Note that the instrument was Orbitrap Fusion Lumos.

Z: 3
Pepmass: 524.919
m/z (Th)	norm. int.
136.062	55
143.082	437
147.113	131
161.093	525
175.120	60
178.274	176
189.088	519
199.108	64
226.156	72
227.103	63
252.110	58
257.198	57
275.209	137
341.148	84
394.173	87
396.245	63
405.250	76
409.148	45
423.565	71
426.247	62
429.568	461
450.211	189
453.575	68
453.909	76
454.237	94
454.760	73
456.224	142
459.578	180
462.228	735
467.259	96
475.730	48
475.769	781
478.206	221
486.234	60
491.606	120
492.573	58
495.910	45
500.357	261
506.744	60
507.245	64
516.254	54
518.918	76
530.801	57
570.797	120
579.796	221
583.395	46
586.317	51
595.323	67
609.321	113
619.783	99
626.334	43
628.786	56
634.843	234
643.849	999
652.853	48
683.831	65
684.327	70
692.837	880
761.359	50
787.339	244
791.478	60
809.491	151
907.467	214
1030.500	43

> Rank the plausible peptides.
STPENHPET[Phospho]PKKK
Conf.: confident

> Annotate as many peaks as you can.
643.849: y11-H3PO4++
692.837: y11++
462.228: y11+++
161.093: a2+
189.088: b2+
500.357: y4+
478.206: internal-PENH
907.467: y7+
809.491: y7-H3PO4+
275.209: y2+
147.113: y1+
454.237: y7++
341.148: internal-PEN
518.918: precursor-H2O+++
405.250: y7-H3PO4++
226.156: internal-PK
684.327: y11-NH3++
595.323: y10-H3PO4++
683.831: y11-H2O++
199.108: internal-TP
227.103: internal-PE
252.110: internal-NH
530.801: y9-H3PO4++
257.198: y2-H2O+
761.359: internal-PET[Phospho]PKK
583.395: y5-H3PO4+
495.910: y12+++